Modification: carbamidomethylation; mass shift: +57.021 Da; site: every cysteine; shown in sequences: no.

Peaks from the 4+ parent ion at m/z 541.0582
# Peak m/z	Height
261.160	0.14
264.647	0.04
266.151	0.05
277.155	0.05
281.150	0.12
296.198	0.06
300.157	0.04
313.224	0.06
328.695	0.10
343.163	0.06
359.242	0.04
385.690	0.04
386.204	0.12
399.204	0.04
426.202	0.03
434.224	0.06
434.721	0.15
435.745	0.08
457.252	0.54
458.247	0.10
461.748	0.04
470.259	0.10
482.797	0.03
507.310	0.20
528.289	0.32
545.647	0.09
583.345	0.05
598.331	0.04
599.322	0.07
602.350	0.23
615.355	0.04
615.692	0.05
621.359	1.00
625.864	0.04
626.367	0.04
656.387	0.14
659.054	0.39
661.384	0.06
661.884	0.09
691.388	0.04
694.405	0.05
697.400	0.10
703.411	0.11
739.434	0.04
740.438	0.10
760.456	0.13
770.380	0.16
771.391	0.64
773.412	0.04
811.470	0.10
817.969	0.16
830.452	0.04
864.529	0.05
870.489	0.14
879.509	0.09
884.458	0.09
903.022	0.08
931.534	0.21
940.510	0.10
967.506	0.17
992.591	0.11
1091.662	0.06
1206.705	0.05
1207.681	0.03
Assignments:
y18³⁺ 621.359
y4 457.252
y19³⁺ 659.054
y5 528.289
y17³⁺ 602.350
y18²⁺ 931.534
y14³⁺ 507.310
y15²⁺ 817.969
y6 656.387
y8 870.489
y14²⁺ 760.456
y7²⁺ 386.204
y20³⁺ 697.400
y6²⁺ 328.695
y15³⁺ 545.647
y17²⁺ 903.022
y8²⁺ 435.745
int DLGG 343.163
y16³⁺ 583.345
b3 300.157
y12²⁺ isotope 626.367
y5²⁺ 264.647
y12²⁺ 625.864
Putative peptide: ADLGGIDLRPGLLVDKAPGQR (99%)
Modifications: none
Molecular formula: C94H161N29O29
Calculated mass: 2160.2015 Da
Error: +1.0 ppm
Matched intensity: 55%
Bond coverage: 13 of 20
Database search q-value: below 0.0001
Neutral mass: 2160.204 Da
Order not fixed by the main ion series: L8-R9, P10-L13, P18-R21

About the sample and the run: The sample was sourced from Myxococcus xanthus DK 1622. Conditions of this sample: strain: DK1622 background; material: cells. Peptides were produced with trypsin as the protease. Instrument: Orbitrap Exploris 480 (fragmentation by HCD).